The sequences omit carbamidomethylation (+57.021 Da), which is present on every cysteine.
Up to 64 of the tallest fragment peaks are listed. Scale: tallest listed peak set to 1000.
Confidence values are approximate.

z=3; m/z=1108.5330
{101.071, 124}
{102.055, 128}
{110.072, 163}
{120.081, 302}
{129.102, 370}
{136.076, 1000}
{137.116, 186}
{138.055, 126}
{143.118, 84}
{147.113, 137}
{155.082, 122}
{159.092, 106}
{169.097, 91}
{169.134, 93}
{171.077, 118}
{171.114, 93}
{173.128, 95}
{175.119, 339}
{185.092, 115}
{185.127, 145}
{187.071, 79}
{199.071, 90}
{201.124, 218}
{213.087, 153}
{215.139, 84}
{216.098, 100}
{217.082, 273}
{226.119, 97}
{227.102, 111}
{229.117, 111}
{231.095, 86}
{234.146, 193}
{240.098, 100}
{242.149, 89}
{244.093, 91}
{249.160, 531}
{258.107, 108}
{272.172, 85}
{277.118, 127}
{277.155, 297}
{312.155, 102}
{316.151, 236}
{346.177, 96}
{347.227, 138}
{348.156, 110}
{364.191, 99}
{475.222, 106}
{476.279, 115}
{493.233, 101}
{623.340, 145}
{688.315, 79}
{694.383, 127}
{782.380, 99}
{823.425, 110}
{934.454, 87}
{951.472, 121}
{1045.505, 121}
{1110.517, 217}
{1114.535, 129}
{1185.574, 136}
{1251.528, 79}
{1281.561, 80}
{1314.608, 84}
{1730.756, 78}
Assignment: YLSEVASGDNKQTTVSNSQQ[Deamidated]AYQEAFEISK - 40%; alternatively YLSEVASGDNKQTTVSNSQQAYQEAFEISK isolated at M+1 - 30%; alternatively YLSEVASGDNKQTTVSN[Deamidated]SQQAYQEAFEISK - 5%; alternatively YLSEVASGDN[Deamidated]KQTTVSNSQQAYQEAFEISK - 5%; alternatively another sequence or form - 20%
Matched peaks (top candidate):
101.071: imm(Q)
102.055: imm(E)
120.081: imm(F)
129.102: y1-H2O
136.076: imm(Y)
143.118: int(VA-CO)
147.113: y1
171.114: int(VA)
173.128: int(LS-CO)
199.071: int(SE-H2O)
201.124: int(LS)
216.098: int(SQ)
217.082: int(SE)
229.117: int(EV)
234.146: y2
249.160: a2
258.107: int(QQ[Deamidated])
277.118: int(FE)
277.155: b2
316.151: int(SEV)
346.177: b3-H2O
347.227: y3
348.156: int(EAF)
364.191: b3
475.222: b4-H2O
476.279: y4
493.233: b4
623.340: y5
688.315: b13-H2O++
694.383: y6
823.425: y7
934.454: y8-NH3
951.472: y8
1114.535: y9
1185.574: y10
1314.608: y11
1730.756: y15

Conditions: Material from Homo sapiens was analysed. Conditions of this sample: material: breast tumour tissue (FFPE) spiked with super-SILAC mix. Digest: trypsin. The fragmentation method was HCD.